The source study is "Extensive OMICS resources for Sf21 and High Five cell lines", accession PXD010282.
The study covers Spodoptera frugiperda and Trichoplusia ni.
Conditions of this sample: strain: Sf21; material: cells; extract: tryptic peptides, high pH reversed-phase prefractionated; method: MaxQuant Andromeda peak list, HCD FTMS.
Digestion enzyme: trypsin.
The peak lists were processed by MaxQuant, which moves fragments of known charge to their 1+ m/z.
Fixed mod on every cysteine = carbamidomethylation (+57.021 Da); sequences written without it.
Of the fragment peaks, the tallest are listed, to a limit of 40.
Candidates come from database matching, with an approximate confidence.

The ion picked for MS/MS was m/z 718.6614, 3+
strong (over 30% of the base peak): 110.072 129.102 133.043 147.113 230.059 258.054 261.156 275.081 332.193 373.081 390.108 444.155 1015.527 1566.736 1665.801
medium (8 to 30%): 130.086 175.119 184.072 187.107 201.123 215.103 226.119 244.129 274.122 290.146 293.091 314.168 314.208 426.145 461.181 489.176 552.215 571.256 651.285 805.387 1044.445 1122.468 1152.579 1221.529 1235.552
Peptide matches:
1) CNDVVANNDHPICEALANK (confident)
Elemental formula: C87H140N28O32S2; Calculated monoisotopic mass: 2152.9630 Da; Precursor error: -0.3 ppm; Backbone bonds with an ion: 10 of 18; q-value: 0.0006; Source protein: SFRICE_001344 (SFRICE_001344, A0A2H1W3X0); Location: 160-178; Neutral mass: 2152.962 Da
Interpreted peaks: 110.072 (imm H); 129.102 (y1-H2O); 130.086 (y1-NH3); 133.043 (a1); 147.113 (y1); 187.107 (internal-DV-CO); 215.103 (internal-DV); 244.129 (y2-NH3); 258.054 (b2-NH3); 261.156 (y2); 274.122 (internal-IC); 275.081 (b2); 332.193 (y3); 373.081 (b3-NH3); 390.108 (b3); 461.181 (a4); 489.176 (b4); 571.256 (internal-PICEA); 805.387 (y7); 1015.527 (y9); 1152.579 (y10); 1566.736 (y14); 1665.801 (y15)